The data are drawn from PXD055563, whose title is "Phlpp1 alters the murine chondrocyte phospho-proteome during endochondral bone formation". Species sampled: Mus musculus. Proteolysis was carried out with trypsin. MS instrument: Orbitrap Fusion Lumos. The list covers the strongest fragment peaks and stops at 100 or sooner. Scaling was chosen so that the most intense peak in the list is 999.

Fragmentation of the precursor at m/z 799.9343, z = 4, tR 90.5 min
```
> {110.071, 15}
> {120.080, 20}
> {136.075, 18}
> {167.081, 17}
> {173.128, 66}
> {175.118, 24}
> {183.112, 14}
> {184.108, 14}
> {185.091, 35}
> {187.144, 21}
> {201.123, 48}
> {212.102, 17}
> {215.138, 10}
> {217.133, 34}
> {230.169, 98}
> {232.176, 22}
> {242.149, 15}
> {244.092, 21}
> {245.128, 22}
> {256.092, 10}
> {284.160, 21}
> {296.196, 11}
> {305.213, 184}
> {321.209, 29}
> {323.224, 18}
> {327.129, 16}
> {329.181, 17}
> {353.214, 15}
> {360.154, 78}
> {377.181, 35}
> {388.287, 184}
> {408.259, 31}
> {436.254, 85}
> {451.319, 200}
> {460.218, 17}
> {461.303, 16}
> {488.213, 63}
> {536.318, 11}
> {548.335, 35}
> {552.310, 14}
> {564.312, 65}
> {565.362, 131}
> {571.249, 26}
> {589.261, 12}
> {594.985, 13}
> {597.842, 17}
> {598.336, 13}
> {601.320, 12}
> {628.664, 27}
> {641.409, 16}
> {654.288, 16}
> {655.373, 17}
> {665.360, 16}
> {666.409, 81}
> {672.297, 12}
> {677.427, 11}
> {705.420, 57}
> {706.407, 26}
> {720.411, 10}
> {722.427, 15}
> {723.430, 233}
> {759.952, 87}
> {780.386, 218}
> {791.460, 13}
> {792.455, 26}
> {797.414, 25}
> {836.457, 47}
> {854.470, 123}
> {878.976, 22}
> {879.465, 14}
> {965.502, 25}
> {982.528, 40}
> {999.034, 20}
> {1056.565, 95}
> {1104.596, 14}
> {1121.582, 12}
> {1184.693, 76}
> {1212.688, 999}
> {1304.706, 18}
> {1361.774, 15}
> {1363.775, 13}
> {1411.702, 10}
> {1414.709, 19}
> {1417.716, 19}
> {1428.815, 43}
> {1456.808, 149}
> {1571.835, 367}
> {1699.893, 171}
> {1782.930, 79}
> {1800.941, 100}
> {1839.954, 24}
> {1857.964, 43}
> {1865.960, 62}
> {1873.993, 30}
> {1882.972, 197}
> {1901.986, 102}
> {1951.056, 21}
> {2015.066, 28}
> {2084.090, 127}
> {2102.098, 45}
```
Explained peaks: 451.319: y_1; 565.362: y_2; 666.409: y_3; 723.430: y_4; 854.470: y_5; 982.528: y_6; 436.254: b_1; 564.312: b_2; 665.360: b_3; 780.386: b_4; 1212.688: b_5; 655.373: b_6++; 1456.808: b_7; 1571.835: b_8; 1699.893: b_9; 1800.941: b_10; 1901.986: b_11; 2015.066: b_12; 2102.098: b_13; 548.335: y_2-NH3; 705.420: y_4-H2O; 706.407: y_4-NH3; 353.214: y_4-H2O++; 836.457: y_5-H2O; 965.502: y_6-NH3; 597.842: b_5-H2O++; 598.336: b_5-NH3++; 1782.930: b_10-H2O; 999.034: b_12-H2O++; 2084.090: b_13-H2O; 408.259: a_1; 536.318: a_2; 1184.693: a_5; 1428.815: a_7; 1873.993: a_11; 173.128: internal IS-CO; 183.112: internal IS-H2O; 187.144: internal TI-CO; 201.123: internal IS; 215.138: internal TI; 217.133: internal PF-CO; 242.149: internal LQ; 244.092: internal DQ; 245.128: internal PF; 329.181: internal SLQ; 360.154: internal PFD; 460.218: internal SLQM; 488.213: internal PFDQ; 589.261: internal PFDQT; 677.427: internal K(+304.21)PF; 792.455: internal DK(+304.21)PF; 120.080: imm. F; 305.213: whole tag
Top candidate: (+304.21)-MQTDK(+304.21)PFDQTTISLQMGTNK(+304.21)
ID confidence: very strong, 99%
Other possibilities: none
PTMs: a TMTpro tag on the N-terminus, a TMTpro tag on K5 and a TMTpro tag on K20
Backbone bonds with an ion: 19 of 19
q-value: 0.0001
Protein match: Calponin-3 (Cnn3, Q9DAW9)
Location: 193-212
Observed mass: 3195.708 Da
Residues the ladder does not order: none